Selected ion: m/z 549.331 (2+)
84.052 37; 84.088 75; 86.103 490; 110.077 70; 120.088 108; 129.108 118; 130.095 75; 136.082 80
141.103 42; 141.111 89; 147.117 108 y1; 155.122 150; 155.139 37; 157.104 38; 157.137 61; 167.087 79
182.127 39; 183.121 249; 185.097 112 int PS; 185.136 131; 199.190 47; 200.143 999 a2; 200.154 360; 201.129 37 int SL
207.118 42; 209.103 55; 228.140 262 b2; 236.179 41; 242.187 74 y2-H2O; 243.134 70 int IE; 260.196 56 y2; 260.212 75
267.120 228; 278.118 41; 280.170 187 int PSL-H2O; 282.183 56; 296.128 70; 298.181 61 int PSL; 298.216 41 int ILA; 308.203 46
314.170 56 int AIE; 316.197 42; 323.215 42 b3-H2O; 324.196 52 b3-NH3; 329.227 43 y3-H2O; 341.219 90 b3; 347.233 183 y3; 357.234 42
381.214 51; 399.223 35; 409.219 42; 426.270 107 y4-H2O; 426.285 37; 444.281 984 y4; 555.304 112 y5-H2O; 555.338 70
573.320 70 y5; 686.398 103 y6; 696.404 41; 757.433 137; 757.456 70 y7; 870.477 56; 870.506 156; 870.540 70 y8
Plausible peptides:
1. NILAIEPSLK (99%)
Elemental formula: C50H88N12O15
Monoisotopic mass: 1096.6492 Da
Explained intensity: 52%
Bonds covered: 8 of 9
Precursor neutral mass: 1096.647 Da
Residues the ladder does not order: N1-I2

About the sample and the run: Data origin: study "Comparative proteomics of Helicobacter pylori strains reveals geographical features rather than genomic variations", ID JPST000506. Proteins were subjected to digestion with trypsin.